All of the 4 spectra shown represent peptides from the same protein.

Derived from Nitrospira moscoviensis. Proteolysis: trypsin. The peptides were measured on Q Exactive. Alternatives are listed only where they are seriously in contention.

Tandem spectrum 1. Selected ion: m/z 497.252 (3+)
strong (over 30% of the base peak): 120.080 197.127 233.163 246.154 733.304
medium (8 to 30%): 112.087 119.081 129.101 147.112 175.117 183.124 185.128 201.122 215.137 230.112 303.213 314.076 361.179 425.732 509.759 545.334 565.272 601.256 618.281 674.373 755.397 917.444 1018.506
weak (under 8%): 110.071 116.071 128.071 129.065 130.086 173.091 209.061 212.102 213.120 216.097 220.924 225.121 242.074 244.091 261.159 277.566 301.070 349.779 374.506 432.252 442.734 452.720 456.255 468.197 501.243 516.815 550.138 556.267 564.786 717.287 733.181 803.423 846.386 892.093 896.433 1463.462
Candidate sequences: {"ELTQTNEELERK": "99%"}
Assigned peaks: [(112.087, "R-17 immonium"), (129.101, "y1-18"), (130.086, "y1-17"), (147.112, "y1"), (215.137, "a2"), (225.121, "b2-18"), (303.213, "y2"), (432.252, "y3"), (501.243, "y8-17^2+"), (509.759, "y8^2+"), (545.334, "y4"), (556.267, "b5-17"), (564.786, "y9-18^2+"), (565.272, "y9-17^2+"), (674.373, "y5"), (803.423, "y6"), (917.444, "y7"), (1018.506, "y8")]

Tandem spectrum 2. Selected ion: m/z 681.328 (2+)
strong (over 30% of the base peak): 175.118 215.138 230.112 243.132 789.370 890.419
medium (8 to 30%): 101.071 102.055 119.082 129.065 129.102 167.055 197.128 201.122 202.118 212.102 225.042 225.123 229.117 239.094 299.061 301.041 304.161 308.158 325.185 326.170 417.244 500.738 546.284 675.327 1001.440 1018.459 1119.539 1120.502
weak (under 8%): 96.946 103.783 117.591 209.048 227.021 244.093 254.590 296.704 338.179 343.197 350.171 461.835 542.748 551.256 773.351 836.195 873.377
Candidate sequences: {"ELTQTNEELER": "99%"}
Assigned peaks: [(101.071, "Q immonium"), (102.055, "a1"), (175.118, "y1"), (202.118, "internal TQ-28"), (212.102, "internal TQ-18"), (215.138, "a2"), (225.123, "b2-18"), (230.112, "internal TQ"), (243.132, "b2"), (244.093, "internal NE"), (304.161, "y2"), (325.185, "internal LTQ-18"), (326.170, "b3-18"), (343.197, "internal LTQ"), (417.244, "y3"), (500.738, "y8-18^2+"), (546.284, "y4"), (551.256, "y9-18^2+"), (675.327, "y5"), (789.370, "y6"), (890.419, "y7"), (1001.440, "y8-17"), (1119.539, "y9")]

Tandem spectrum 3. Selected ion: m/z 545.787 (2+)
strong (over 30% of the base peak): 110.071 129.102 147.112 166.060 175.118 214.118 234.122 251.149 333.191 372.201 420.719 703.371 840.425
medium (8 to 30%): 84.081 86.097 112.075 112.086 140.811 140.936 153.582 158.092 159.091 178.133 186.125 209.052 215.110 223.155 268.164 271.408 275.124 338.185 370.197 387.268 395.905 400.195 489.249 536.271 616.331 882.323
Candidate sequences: {"LHHSNDVLR": "99%"}
Assigned peaks: [(86.097, "L/I immonium"), (110.071, "H immonium"), (112.086, "R-17 immonium"), (158.092, "y1-17"), (175.118, "y1"), (223.155, "a2"), (251.149, "b2"), (275.124, "internal HH"), (370.197, "b3-18"), (387.268, "y3"), (420.719, "y7^2+"), (489.249, "y8^2+"), (616.331, "y5"), (703.371, "y6"), (840.425, "y7")]

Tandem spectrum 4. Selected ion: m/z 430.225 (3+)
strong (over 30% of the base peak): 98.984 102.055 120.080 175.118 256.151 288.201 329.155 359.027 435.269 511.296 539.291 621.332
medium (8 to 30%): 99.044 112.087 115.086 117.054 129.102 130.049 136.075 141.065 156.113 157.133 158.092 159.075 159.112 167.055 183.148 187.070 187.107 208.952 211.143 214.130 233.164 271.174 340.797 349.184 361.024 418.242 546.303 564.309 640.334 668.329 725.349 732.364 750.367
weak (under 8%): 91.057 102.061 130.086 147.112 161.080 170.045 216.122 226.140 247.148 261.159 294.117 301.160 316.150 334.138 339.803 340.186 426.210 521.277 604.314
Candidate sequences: {"DGRPLEGEFLR": "99%"}
Assigned peaks: [(102.055, "E immonium"), (112.087, "R-17 immonium"), (120.080, "F immonium"), (158.092, "y1-17"), (159.075, "internal EG-28"), (175.118, "y1"), (183.148, "internal PL-28"), (187.070, "internal EG"), (211.143, "internal PL"), (214.130, "internal GR"), (233.164, "internal FL-28"), (261.159, "internal FL"), (271.174, "y2-17"), (288.201, "y2"), (301.160, "a3"), (329.155, "b3"), (334.138, "internal GEF"), (340.186, "internal PLE"), (418.242, "y3-17"), (426.210, "b4"), (435.269, "y3"), (511.296, "a5"), (521.277, "b5-18"), (539.291, "b5"), (546.303, "y4-18"), (564.309, "y4"), (604.314, "y5-17"), (621.332, "y5"), (640.334, "a6"), (668.329, "b6"), (725.349, "b7"), (732.364, "y6-18"), (750.367, "y6")]

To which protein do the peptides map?
histidine kinase (NITMOv2_2703, A0A0K2GE31).